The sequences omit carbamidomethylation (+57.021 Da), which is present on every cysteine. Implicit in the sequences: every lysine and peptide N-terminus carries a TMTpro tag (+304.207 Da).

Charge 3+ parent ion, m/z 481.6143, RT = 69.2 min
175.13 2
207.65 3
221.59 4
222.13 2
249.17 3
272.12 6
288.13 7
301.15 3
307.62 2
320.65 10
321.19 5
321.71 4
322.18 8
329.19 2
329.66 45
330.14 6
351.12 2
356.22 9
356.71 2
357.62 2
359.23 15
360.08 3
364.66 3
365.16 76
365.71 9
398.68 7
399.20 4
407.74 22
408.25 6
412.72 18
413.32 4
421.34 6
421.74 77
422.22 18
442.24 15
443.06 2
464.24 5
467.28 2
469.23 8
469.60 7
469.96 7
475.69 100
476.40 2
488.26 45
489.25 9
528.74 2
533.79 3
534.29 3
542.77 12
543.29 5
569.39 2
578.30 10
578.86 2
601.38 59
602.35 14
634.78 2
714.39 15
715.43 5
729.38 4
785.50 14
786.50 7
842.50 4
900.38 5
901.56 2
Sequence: HTDALLEALR (secure, 99%)
PTMs: only the fixed ones | Matched intensity: 76% | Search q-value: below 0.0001 | Organism: Streptomyces formicae
Fragment annotation: 175.13 y1; 288.13 y2; 359.23 y3; 488.26 y4; 601.38 y5; 301.15 y5++; 714.39 y6; 785.50 y7; 442.24 b1; 221.59 b1++; 543.29 b2; 272.12 b2++; 329.66 b3++; 729.38 b4; 365.16 b4++; 842.50 b5; 421.74 b5++; 542.77 b7++; 578.30 b8++; 320.65 b3-H2O++; 412.72 b5-H2O++; 475.69 precursor-H2O+++; 360.08 y3 M+1; 443.06 b1 M+1; 489.25 y4 M+1; 602.35 y5 M+1; 715.43 y6 M+1; 786.50 y7 M+1

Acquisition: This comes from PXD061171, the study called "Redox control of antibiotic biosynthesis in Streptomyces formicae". Species sampled: Streptomyces formicae. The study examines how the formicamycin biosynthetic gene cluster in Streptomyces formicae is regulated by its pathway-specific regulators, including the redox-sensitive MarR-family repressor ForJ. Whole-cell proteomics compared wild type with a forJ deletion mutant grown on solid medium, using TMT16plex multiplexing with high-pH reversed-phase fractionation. Digestion was done with trypsin. Instrument and fragmentation method: Orbitrap Eclipse, CID. MS2 resolution: low (0.5 m/z tolerance).